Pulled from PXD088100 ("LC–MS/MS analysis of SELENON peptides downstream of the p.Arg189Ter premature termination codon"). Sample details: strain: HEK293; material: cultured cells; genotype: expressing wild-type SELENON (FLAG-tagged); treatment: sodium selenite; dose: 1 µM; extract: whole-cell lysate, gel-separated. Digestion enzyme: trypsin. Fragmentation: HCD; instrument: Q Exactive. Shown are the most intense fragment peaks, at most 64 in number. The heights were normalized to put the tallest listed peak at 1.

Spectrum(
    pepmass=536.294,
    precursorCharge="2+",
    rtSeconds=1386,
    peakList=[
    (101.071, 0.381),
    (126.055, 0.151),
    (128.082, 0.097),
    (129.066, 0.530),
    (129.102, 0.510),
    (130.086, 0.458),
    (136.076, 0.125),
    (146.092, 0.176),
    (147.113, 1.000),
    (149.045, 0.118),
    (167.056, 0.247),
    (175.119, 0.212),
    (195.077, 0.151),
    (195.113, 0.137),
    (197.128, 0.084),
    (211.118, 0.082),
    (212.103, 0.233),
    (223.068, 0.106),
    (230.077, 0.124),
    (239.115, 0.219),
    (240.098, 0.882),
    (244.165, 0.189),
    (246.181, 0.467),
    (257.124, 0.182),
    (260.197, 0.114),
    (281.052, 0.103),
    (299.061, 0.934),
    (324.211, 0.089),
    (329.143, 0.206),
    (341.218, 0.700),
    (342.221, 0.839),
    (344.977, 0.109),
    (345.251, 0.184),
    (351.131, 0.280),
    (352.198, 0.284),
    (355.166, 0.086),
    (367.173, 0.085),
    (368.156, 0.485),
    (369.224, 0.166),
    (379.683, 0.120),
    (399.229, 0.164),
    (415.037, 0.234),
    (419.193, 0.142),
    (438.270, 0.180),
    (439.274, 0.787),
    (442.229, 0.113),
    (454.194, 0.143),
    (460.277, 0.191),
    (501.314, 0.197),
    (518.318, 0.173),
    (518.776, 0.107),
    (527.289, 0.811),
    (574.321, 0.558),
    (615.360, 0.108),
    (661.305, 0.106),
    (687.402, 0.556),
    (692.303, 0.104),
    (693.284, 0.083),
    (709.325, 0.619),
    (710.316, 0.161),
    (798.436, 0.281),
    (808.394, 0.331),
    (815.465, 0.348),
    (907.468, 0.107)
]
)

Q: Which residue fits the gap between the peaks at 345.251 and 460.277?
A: The match is aspartate (D): gap 115.026, residue mass 115.027.

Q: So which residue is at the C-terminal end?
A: Lysine [K].

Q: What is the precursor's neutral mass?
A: 1070.573 Da, calculated as (m/z − 1.00728) × 2.

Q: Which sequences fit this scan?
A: QQQLNDVVK
Match confidence: 0.99

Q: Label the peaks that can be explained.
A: 101.07 is a1 | 129.10 is y1-H2O | 130.09 is y1-NH3 | 147.11 is y1 | 230.08 is int. ND | 239.12 is b2-H2O | 240.10 is b2-NH3 | 246.18 is y2 | 257.12 is b2 | 345.25 is y3 | 367.17 is b3-H2O | 368.16 is b3-NH3 | 399.23 is y7-H2O^2+ | 442.23 is int. LNDV | 460.28 is y4 | 527.29 is precursor-H2O^2+ | 574.32 is y5 | 687.40 is y6 | 709.33 is b6-H2O | 710.32 is b6-NH3 | 798.44 is y7-NH3 | 808.39 is b7-H2O | 815.47 is y7 | 907.47 is b8-H2O